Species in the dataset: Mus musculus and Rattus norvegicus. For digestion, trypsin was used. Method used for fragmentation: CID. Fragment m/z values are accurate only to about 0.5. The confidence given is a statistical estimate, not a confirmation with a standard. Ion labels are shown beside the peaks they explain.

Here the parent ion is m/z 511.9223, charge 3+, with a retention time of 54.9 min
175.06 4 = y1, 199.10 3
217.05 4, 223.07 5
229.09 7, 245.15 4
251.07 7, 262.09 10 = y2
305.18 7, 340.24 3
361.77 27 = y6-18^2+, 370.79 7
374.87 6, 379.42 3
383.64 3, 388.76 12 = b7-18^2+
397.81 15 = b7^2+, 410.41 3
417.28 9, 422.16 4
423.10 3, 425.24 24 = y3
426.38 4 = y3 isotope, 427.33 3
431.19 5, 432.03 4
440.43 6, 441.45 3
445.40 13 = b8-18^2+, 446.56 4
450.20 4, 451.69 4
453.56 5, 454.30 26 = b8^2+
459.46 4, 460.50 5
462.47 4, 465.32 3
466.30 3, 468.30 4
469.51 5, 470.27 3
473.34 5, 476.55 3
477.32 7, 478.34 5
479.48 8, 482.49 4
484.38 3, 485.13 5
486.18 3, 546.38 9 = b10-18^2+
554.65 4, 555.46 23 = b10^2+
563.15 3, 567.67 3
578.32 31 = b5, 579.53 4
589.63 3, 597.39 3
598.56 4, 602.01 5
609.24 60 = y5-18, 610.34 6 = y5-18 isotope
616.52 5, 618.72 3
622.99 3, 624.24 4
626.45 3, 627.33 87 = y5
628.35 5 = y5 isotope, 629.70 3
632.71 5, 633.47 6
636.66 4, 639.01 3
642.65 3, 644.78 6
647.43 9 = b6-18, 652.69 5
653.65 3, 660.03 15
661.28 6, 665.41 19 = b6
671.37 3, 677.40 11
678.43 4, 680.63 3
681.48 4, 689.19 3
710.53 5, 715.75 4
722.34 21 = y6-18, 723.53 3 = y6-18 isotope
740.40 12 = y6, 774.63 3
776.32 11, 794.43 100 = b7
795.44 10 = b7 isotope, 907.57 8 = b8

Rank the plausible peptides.
IHIDVSELDSYSR
Estimated confidence: confident
Close rivals: nothing close

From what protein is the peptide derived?
Gamma-aminobutyric acid receptor subunit gamma-3 (Gabrg3, P27681, Mus musculus), residues 434 to 446 (other genes whose proteins hold it: 1).

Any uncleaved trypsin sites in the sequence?
Missed sites: 0.

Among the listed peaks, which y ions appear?
y1, y2, y3, y5 and y6.

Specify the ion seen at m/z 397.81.
That peak, m/z 397.81, is b7^2+: the first 7 residues (IHIDVSE), charge 2+.